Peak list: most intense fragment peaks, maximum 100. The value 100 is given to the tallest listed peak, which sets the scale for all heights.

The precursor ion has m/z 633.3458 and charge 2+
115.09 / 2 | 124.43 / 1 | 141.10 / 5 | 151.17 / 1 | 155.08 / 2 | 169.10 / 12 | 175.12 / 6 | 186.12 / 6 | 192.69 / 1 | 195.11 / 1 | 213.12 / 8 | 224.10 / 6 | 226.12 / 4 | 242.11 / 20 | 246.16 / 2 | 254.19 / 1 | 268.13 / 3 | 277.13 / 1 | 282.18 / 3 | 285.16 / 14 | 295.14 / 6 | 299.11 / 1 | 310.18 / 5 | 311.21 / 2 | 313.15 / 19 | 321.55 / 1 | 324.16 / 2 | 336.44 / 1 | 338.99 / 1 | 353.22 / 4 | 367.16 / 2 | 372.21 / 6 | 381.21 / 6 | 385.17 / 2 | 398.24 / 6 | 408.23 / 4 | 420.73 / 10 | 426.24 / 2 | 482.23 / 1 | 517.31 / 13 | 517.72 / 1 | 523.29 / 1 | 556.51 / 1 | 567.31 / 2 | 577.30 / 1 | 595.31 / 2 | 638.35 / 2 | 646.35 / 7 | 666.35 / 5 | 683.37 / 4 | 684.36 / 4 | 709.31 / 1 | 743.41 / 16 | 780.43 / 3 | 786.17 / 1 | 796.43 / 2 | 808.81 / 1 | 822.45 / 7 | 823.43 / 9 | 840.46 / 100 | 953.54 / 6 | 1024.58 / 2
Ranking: {"SGPALPPEGTLAR": "99%"}
Modified residues: none | Bonds covered: 8 of 12 | Protein match: Catenin delta-2 (Ctnnd2, O35927) | Location: 516-528 | Observed mass: 1264.677 Da | Order taken from the database: S1-P3, G9-L11
Matched peaks: [(840.46, "y8"), (242.11, "b3"), (313.15, "b4"), (743.41, "y7"), (285.16, "a4"), (517.31, "y5"), (169.10, "int PA"), (420.73, "y8++"), (823.43, "y8-NH3"), (822.45, "y8-H2O"), (646.35, "y6"), (224.10, "b3-H2O"), (295.14, "b4-H2O"), (953.54, "y9"), (372.21, "y7++"), (175.12, "y1"), (398.24, "a5"), (141.10, "int PA-CO"), (408.23, "b5-H2O"), (226.12, "int GPA"), (282.18, "int PAL"), (324.16, "int PPE"), (155.08, "int GP"), (1024.58, "y10"), (426.24, "b5"), (595.31, "int PPEGTL"), (246.16, "y2"), (385.17, "int PEGT"), (195.11, "int PP"), (482.23, "int PPEGT"), (523.29, "b6")]

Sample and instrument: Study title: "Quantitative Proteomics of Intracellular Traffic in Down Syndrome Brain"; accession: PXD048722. The biological source of the sample is Mus musculus. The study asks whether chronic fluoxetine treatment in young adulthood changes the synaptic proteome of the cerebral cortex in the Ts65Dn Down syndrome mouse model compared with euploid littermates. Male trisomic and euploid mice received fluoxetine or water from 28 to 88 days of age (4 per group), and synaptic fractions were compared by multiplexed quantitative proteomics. The peptides come from proteins digested with trypsin. Instrument for these spectra: Orbitrap Fusion.